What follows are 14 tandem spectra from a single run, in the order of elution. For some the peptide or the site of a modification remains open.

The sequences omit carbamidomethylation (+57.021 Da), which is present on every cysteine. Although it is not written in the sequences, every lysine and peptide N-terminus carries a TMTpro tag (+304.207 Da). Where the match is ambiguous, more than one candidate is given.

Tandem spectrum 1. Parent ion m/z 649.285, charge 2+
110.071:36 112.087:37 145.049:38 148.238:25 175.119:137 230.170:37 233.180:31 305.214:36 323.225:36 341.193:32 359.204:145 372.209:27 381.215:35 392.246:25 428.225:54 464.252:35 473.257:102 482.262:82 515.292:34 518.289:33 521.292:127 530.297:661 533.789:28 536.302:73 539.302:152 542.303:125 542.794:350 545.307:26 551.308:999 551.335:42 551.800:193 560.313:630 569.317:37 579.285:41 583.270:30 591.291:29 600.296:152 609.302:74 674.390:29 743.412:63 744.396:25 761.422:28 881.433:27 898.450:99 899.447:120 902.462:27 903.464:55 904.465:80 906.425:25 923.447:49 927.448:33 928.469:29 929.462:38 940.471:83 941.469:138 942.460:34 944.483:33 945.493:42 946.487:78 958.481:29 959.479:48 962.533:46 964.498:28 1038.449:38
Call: SGS(ph)RS(ph)PSR, probability 40%; SGS(ph)RSPS(ph)R, probability 25%; SGSRS(ph)PS(ph)R, probability 15%; S(ph)GSRS(ph)PSR, probability 5%
Localization is not certain.
Measured neutral mass: 1296.555 Da
Assigned peaks for the leading candidate: 600.296 is parent-98^2+ | 359.204 is y3 | 175.119 is y1 | 428.225 is y4-98 | 112.087 is immonium R-17 | 305.214 is cleaved tag | 518.289 is b3-98 | 341.193 is y3-18 | 674.390 is b4-98 | 392.246 is b1

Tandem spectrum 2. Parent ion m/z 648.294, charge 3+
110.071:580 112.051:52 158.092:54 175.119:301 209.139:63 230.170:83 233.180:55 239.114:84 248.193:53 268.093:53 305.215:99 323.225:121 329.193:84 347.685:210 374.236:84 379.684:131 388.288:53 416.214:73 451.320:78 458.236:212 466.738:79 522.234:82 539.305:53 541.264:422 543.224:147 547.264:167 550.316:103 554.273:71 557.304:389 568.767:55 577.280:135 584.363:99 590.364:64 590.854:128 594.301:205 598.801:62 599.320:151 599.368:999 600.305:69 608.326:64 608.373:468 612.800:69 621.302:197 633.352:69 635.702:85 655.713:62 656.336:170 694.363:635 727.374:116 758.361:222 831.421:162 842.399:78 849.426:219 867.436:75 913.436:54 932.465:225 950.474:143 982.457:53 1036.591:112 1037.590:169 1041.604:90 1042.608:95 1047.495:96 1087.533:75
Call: S(ph)TSATDTHHVEM(ox)AR, probability 60%; STS(ph)ATDTHHVEM(ox)AR, probability 10%; ST(ph)SATDTHHVEM(ox)AR, probability 10%; STSATDT(ph)HHVEM(ox)AR, probability 10%
Localization is not certain.
Protein's organism: Homo sapiens | Measured neutral mass: 1941.860 Da
Assigned peaks for the leading candidate: 694.363 is y6-64 | 110.071 is immonium H | 557.304 is y5-64 | 175.119 is y1 | 932.465 is y8-64 | 758.361 is y6 | 849.426 is b6-98 | 458.236 is y4-64 | 347.685 is y6-64^2+ | 621.302 is y5 | 831.421 is y7-64 | 950.474 is b7-98 | 379.684 is y6^2+ | 305.215 is cleaved tag | 1047.495 is y9-64 | 329.193 is y3-64 | 522.234 is y4 | 1087.533 is b8-98 | 633.352 is b4-98 | 612.800 is b9-98^2+ | 158.092 is y1-17

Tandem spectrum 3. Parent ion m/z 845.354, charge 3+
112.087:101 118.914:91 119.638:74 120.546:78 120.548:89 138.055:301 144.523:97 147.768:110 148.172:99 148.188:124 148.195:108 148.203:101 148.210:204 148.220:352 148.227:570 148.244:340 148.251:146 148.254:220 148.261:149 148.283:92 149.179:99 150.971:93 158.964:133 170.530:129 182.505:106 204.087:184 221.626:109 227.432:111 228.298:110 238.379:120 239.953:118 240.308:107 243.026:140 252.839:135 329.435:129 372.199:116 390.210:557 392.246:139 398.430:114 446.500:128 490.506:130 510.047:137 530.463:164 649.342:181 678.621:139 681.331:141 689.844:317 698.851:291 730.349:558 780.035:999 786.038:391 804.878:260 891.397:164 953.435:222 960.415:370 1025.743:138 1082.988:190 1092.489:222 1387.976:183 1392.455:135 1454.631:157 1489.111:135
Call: SSHCDS(ph)PPRSQT(ph)PQDTNR, probability 65%; SSHCDS(ph)PPRS(ph)QTPQDTNR, probability 20%
Localization is not certain.
Protein's organism: Homo sapiens | Measured neutral mass: 2533.040 Da
Assigned peaks for the leading candidate: 730.349 is y6 | 390.210 is y3 | 960.415 is b6-98 | 689.844 is y12-98^2+ | 891.397 is b5 | 392.246 is b1 | 372.199 is y3-18 | 112.087 is immonium R-17

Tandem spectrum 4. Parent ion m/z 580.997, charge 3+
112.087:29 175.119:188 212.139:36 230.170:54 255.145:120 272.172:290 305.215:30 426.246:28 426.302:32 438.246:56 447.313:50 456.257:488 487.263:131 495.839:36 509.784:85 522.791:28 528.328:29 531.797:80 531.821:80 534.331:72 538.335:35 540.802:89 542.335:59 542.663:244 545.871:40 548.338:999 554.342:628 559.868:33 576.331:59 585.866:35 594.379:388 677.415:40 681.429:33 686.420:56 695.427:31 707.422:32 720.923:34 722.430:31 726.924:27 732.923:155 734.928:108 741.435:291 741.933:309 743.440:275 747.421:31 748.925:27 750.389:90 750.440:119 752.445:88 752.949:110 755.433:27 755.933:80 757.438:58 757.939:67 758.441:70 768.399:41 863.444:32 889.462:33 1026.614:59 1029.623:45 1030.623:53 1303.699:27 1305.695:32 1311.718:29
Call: KRPQS(ph)PSPR, probability 99%
Bonds covered: 6 of 8 | Protein's organism: Homo sapiens | Measured neutral mass: 1739.969 Da
Assigned peaks: 548.338 is parent-98^3+ | 456.257 is y4 | 594.379 is b5-98^2+ | 272.172 is y2 | 175.119 is y1 | 255.145 is y2-17 | 750.389 is y7-98 | 438.246 is y4-18 | 686.420 is b7-98^2+ | 447.313 is b2^2+ | 495.839 is b3^2+ | 559.868 is b4^2+ | 305.215 is cleaved tag | 112.087 is immonium R-17

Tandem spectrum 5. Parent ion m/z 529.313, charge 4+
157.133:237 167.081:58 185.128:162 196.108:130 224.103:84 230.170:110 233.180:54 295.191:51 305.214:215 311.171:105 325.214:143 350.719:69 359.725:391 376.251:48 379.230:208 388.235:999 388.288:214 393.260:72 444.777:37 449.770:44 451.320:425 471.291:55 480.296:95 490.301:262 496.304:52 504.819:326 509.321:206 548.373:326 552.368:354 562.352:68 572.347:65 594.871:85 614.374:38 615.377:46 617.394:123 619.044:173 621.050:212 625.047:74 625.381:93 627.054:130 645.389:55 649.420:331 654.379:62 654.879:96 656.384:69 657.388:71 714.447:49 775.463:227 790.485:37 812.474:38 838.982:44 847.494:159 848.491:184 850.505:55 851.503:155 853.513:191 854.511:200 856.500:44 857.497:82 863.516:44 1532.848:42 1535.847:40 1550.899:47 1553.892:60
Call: AGRPSKPPS(ph)PK, probability 98%
Bonds covered: 4 of 10 | Protein's organism: Homo sapiens | Measured neutral mass: 2113.223 Da
Assigned peaks: 451.320 is y1 | 504.819 is parent-98^4+ | 548.373 is y2 | 305.214 is cleaved tag | 617.394 is y3-98 | 594.871 is b6-17^2+ | 572.347 is b3-17 | 295.191 is b3^2+ | 714.447 is y4-98 | 376.251 is b1

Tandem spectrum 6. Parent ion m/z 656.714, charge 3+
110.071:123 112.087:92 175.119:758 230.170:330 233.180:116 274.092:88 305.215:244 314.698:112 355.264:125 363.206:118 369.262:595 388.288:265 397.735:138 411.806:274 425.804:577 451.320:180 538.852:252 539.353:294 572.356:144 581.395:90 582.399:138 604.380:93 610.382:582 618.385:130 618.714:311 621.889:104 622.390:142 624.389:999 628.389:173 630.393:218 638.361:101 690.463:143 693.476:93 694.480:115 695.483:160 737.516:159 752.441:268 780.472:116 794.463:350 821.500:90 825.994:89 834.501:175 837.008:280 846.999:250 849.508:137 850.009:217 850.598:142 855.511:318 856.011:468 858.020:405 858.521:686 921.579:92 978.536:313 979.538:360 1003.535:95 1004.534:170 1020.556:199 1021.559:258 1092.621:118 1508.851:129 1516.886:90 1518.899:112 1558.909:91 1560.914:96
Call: KIPEPS(ph)PVTRR, probability 99%
Bonds covered: 5 of 10 | Protein's organism: Homo sapiens | Measured neutral mass: 1967.120 Da
Assigned peaks: 175.119 is y1 | 369.262 is b1^2+ | 610.382 is y5-18 | 425.804 is b2^2+ | 794.463 is y7-98 | 539.353 is b4^2+ isotope | 538.852 is b4^2+ | 305.215 is cleaved tag | 1020.556 is y9-98 | 628.389 is y5 | 737.516 is b1 | 622.390 is b6-98^2+ isotope | 850.598 is b2 | 397.735 is y7-98^2+ | 314.698 is y5^2+ | 621.889 is b6-98^2+ | 112.087 is immonium R-17

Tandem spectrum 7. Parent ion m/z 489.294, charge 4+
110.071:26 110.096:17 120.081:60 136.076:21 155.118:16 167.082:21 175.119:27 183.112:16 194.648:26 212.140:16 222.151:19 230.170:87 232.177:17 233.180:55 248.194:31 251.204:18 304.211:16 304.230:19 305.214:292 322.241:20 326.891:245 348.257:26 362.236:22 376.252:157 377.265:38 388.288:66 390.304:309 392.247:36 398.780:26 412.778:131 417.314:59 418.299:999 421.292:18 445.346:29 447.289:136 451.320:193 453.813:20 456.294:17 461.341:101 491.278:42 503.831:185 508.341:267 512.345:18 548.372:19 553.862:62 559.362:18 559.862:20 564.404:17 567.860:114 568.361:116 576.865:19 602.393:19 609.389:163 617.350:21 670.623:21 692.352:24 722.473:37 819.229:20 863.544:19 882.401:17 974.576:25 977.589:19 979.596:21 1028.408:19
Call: SKS(ph)LQLTGK, probability 98%
Bonds covered: 6 of 8 | Protein's organism: Homo sapiens | Measured neutral mass: 1953.147 Da
Assigned peaks: 305.214 is cleaved tag | 508.341 is y2 | 451.320 is y1 | 503.831 is b4-98^2+ | 609.389 is y3 | 447.289 is b3-98^2+ | 412.778 is b2^2+ | 568.361 is b5-98^2+ isotope | 567.860 is b5-98^2+ | 722.473 is y4 | 392.247 is b1

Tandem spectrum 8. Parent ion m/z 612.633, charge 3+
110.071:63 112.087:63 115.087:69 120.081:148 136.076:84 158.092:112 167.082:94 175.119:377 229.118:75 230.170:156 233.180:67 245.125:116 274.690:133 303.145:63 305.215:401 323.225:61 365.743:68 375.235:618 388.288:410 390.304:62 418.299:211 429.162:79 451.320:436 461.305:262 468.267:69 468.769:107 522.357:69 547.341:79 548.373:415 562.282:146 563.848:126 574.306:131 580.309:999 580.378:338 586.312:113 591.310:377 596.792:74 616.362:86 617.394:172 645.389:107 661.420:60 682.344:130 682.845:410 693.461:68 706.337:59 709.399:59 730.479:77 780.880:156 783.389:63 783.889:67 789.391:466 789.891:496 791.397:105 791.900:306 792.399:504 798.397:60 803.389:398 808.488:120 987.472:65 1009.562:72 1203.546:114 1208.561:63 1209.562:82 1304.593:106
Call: LES(ph)YRPDTDLSR, probability 99%
Bonds covered: 7 of 11 | Protein's organism: Homo sapiens | Measured neutral mass: 1834.877 Da
Assigned peaks: 375.235 is y3 | 305.215 is cleaved tag | 803.389 is y7 | 175.119 is y1 | 591.310 is y5 | 418.299 is b1 | 574.306 is b7-98^2+ | 682.344 is b9-98^2+ | 245.125 is y2-17 | 158.092 is y1-17 | 616.362 is b3-98 | 136.076 is immonium Y | 429.162 is PDTD internal | 547.341 is b2 | 468.267 is b5-98^2+ | 112.087 is immonium R-17 | 390.304 is a1 | 706.337 is y6

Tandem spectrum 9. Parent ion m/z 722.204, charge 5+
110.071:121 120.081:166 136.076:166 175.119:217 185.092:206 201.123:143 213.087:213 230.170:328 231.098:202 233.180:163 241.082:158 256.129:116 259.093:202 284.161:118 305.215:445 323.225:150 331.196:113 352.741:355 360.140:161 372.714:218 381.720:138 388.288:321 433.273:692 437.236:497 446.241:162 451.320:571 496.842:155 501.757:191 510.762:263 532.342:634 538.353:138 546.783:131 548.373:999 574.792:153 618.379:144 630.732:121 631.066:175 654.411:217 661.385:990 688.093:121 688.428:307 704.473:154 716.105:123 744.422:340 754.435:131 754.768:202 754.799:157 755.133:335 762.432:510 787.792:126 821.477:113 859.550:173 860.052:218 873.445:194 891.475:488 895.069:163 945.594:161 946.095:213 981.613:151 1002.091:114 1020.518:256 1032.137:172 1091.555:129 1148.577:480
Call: QVETEEAGVVTTATASVNLKVS(ph)PKR, probability 85%; QVETEEAGVVTTATAS(ph)VNLKVSPKR, probability 15%
Localization is not certain.
Bonds covered: 11 of 24 | Protein's organism: Homo sapiens | Measured neutral mass: 3605.984 Da
Assigned peaks for the leading candidate: 661.385 is b3 | 433.273 is b1 | 532.342 is b2 | 762.432 is b4 | 891.475 is b5 | 1148.577 is b8 | 305.215 is cleaved tag | 352.741 is y3^2+ | 744.422 is b4-18 | 1020.518 is b6 | 860.052 is y10-98^2+ isotope | 175.119 is y1 | 946.095 is y12-98^2+ isotope | 754.768 is y15^3+ isotope | 859.550 is y10-98^2+ | 895.069 is y11-98^2+ | 945.594 is y12-98^2+ | 360.140 is ETE internal | 704.473 is y3 | 754.435 is y15^3+ | 1091.555 is b7

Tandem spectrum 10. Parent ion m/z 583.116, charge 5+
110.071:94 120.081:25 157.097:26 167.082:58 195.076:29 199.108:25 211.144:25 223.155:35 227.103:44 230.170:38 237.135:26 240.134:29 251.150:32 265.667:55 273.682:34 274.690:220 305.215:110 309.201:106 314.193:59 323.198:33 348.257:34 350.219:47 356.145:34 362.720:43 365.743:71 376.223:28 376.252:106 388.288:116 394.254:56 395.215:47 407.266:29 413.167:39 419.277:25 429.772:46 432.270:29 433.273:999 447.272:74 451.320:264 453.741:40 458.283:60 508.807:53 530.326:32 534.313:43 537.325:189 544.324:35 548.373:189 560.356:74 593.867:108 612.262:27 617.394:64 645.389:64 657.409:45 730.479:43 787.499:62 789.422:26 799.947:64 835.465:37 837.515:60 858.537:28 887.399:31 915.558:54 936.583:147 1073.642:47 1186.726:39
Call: AGPPPLVHIPEEGAQTGAGLS(ph)PK, probability 99%
Bonds covered: 11 of 22 | Protein's organism: Homo sapiens | Measured neutral mass: 2910.544 Da
Assigned peaks: 433.273 is b2 | 451.320 is y1 | 274.690 is y2^2+ | 537.325 is b8^2+ | 548.373 is y2 | 936.583 is b7 | 305.215 is cleaved tag | 593.867 is b9^2+ | 376.252 is b1 | 309.201 is y3-98^2+ | 110.071 is immonium H | 447.272 is PLVH internal | 560.356 is PLVHI internal | 365.743 is y4-98^2+ | 799.947 is b13^2+ | 617.394 is y3-98 | 787.499 is y5-98 | 837.515 is b6 | 458.283 is y7-98^2+ | 394.254 is y5-98^2+ | 915.558 is y7-98 | 508.807 is y8-98^2+ | 350.219 is LVH internal | 1073.642 is b8 | 429.772 is y6-98^2+ | 657.409 is PPLVHI internal | 227.103 is PE internal | 730.479 is y4-98 | 1186.726 is b9 | 413.167 is PEEG internal | 835.465 is b14^2+ | 223.155 is HI-28 internal | 544.324 is PPLVH internal | 356.145 is PEE internal | 348.257 is a1 | 251.150 is HI internal | 530.326 is b3 | 407.266 is PPLV internal | 858.537 is y6-98 | 612.262 is PEEGAQ internal | 237.135 is VH internal | 211.144 is PL internal | 199.108 is PE-28 internal

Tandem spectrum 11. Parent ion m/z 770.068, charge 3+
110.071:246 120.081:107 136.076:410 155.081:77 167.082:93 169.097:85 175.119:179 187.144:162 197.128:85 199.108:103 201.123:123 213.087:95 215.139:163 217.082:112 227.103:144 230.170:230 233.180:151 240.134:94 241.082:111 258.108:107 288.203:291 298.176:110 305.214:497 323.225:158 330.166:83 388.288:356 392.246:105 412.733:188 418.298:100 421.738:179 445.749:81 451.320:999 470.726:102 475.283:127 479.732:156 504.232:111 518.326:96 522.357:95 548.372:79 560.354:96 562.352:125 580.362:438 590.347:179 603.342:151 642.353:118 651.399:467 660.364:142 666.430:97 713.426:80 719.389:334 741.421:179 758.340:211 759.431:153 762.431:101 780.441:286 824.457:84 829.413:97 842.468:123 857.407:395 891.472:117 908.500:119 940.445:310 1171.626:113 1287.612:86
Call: ST(ph)QGVTLTDLQEAEK, probability 98%
Bonds covered: 9 of 14 | Protein's organism: Homo sapiens | Measured neutral mass: 2307.182 Da
Assigned peaks: 451.320 is y1 | 305.214 is cleaved tag | 651.399 is y3 | 580.362 is y2 | 857.407 is b5 | 940.445 is b6-18 | 780.441 is y4 | 758.340 is b4 | 759.431 is b5-98 | 603.342 is b3-98 | 660.364 is b4-98 | 475.283 is b2-98 | 562.352 is y2-18 | 908.500 is y5 | 891.472 is y5-17 | 392.246 is b1 | 762.431 is y4-18 | 829.413 is a5 | 1287.612 is b9 | 330.166 is LTD internal | 445.749 is y5-18^2+

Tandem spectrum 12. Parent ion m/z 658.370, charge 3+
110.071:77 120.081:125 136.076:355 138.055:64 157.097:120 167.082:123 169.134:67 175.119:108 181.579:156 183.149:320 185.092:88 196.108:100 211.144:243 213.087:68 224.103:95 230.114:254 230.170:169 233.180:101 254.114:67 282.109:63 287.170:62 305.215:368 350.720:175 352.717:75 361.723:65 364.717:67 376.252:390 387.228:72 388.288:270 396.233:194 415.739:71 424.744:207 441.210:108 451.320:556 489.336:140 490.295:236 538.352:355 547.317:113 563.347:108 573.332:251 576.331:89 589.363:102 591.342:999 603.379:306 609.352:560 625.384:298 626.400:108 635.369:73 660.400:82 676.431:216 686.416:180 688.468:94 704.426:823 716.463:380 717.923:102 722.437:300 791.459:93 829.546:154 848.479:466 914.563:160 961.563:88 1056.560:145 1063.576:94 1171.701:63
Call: ANTIPIIGS(ph)PSSK, probability 99%
Bonds covered: 9 of 12 | Protein's organism: Homo sapiens | Measured neutral mass: 1972.088 Da
Assigned peaks: 591.342 is b3 | 704.426 is b4 | 451.320 is y1 | 848.479 is y6-98 | 376.252 is b1 | 305.215 is cleaved tag | 538.352 is y2 | 183.149 is IP-28 internal | 722.437 is y4 | 625.384 is y3 | 573.332 is b3-18 | 211.144 is IP internal | 490.295 is b2 | 676.431 is a4 | 424.744 is y6-98^2+ | 396.233 is y5-98^2+ | 686.416 is b4-18 | 914.563 is b6 | 167.082 is PS-18 internal | 157.097 is PS-28 internal | 563.347 is a3 | 791.459 is y5-98 | 961.563 is y7-98 | 185.092 is PS internal | 352.717 is y4-18^2+ | 361.723 is y4^2+ | 1171.701 is y9-98

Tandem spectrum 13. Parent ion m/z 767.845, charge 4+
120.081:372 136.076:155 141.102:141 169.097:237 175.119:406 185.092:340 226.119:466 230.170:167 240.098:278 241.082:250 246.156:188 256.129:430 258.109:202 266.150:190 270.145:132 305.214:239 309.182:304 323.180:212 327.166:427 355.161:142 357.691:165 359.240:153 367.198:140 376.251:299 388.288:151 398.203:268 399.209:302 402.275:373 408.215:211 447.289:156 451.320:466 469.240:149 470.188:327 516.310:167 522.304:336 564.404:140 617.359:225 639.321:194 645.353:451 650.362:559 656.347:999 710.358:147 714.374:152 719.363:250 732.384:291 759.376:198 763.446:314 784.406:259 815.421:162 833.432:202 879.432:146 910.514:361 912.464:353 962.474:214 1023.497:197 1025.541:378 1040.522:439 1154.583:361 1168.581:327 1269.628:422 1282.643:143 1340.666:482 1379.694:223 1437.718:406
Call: AAS(ph)ESTEQEEGDAPQEDFIQYIAR, probability 95%
Bonds covered: 13 of 23 | Protein's organism: Homo sapiens | Measured neutral mass: 3067.351 Da
Assigned peaks: 650.362 is y5 | 645.353 is b4-98 | 175.119 is y1 | 1025.541 is y8 | 120.081 is immonium F | 1154.583 is y9 | 910.514 is y7 | 522.304 is y4 | 470.188 is PQED internal | 763.446 is y6 | 376.251 is b1 | 732.384 is b5-98 | 305.214 is cleaved tag | 1379.694 is y11 | 962.474 is b7-98 | 833.432 is b6-98 | 246.156 is y2 | 516.310 is b3-98 | 447.289 is b2 | 136.076 is immonium Y | 359.240 is y3 | 1282.643 is y10 | 355.161 is PQE internal

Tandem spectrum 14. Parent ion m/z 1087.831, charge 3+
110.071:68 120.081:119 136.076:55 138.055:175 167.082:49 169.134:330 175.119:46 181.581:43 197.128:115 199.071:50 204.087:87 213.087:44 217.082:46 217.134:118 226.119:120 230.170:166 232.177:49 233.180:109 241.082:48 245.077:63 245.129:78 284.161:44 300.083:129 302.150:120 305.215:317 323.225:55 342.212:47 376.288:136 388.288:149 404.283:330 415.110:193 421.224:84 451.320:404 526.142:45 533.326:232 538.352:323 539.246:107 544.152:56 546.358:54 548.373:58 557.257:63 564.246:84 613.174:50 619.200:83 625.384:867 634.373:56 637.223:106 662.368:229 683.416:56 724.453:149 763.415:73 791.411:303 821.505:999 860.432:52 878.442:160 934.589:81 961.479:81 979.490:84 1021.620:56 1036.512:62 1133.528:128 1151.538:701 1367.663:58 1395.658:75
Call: VEEESTGDPFGFDS(ph)DDESLPVSSK, probability 95%
Bonds covered: 16 of 23 | Protein's organism: Homo sapiens | Measured neutral mass: 3260.471 Da
Assigned peaks: 821.505 is y5 | 625.384 is y3 | 1151.538 is b8 | 451.320 is y1 | 404.283 is b1 | 169.134 is PV-28 internal | 538.352 is y2 | 305.215 is cleaved tag | 791.411 is b4 | 533.326 is b2 | 662.368 is b3 | 878.442 is b5 | 724.453 is y4 | 376.288 is a1 | 1133.528 is b8-18 | 302.150 is PFG internal | 120.081 is immonium F | 217.134 is PF-28 internal | 197.128 is PV internal | 564.246 is PFGFD internal | 979.490 is b6 | 934.589 is y6 | 961.479 is b6-18 | 245.129 is PF internal | 1395.658 is b10 | 763.415 is a4 | 245.077 is DE internal | 1036.512 is b7 | 1367.663 is a10 | 634.373 is a3 | 1021.620 is y7 | 860.432 is b5-18 | 199.071 is ES-18 internal | 217.082 is ES internal | 213.087 is DP internal | 284.161 is PVS internal

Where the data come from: The origin of the sample is Homo sapiens. Recorded for this sample: material: cortical organoids. Digestion was done with trypsin. Spectra were recorded on Orbitrap Fusion Lumos using HCD fragmentation.